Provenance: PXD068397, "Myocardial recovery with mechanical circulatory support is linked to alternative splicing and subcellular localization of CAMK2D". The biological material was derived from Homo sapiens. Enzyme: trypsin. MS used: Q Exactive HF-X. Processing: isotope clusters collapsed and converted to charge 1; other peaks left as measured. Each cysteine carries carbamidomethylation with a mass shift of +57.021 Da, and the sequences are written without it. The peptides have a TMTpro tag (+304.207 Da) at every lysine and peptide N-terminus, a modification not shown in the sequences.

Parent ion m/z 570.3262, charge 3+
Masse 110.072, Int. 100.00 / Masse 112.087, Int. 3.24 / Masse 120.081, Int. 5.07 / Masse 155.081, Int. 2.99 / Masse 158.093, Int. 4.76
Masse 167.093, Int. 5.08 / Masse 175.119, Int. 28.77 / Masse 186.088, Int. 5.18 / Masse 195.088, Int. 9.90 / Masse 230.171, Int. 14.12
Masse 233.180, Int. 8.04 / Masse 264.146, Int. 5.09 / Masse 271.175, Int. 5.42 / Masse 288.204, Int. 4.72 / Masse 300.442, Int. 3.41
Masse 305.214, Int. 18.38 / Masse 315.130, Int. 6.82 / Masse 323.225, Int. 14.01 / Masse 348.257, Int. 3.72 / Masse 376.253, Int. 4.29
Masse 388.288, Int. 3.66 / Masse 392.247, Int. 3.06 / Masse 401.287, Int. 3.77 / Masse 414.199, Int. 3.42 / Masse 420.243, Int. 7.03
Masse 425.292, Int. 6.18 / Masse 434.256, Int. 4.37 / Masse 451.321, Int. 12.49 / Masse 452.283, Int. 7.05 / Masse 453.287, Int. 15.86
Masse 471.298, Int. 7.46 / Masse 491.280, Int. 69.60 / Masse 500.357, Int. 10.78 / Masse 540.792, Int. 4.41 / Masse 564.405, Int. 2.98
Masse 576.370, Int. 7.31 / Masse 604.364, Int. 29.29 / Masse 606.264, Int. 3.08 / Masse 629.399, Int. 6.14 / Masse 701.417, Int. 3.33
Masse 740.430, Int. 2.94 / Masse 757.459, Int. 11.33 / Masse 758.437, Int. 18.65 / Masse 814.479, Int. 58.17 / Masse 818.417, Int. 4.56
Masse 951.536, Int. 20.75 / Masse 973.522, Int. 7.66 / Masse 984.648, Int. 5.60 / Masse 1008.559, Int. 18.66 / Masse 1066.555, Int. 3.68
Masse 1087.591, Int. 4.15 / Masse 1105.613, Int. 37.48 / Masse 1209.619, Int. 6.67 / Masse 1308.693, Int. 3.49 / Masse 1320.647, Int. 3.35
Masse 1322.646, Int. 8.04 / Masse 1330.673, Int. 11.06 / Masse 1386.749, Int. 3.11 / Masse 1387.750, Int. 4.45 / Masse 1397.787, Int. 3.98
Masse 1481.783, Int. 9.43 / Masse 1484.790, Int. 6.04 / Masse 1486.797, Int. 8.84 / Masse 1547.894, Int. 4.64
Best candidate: ADIPGHGQEVLIR (prob. 99%)
Mods: only the fixed ones
Elemental formula: C69[13C]7H126N20[15N]2O22
Monoisotopic mass: 1707.9593 Da
Precursor error: -1.5 ppm
Protein match: Myoglobin (MB, P02144)
Organism: Homo sapiens
Residues whose order the peaks leave open: none
Ions assigned: [(175.119, "y1"), (288.204, "y2"), (401.287, "y3"), (500.357, "y4"), (629.399, "y5"), (757.459, "y6"), (814.479, "y7"), (951.536, "y8"), (1008.559, "y9"), (1105.613, "y10"), (376.253, "b1"), (491.280, "b2"), (604.364, "b3"), (701.417, "b4"), (758.437, "b5"), (540.792, "b8 2+"), (1209.619, "b9"), (1308.693, "b10"), (158.093, "y1-NH3"), (271.175, "y2-NH3"), (740.430, "b5-H2O"), (348.257, "a1"), (576.370, "a3"), (155.081, "internal PG"), (167.093, "internal GH-CO"), (186.088, "internal GQ"), (195.088, "internal GH"), (315.130, "internal GQE"), (414.199, "internal GQEV"), (606.264, "internal PGHGQE"), (110.072, "imm H"), (112.087, "imm R-NH3"), (305.214, "tag ion")]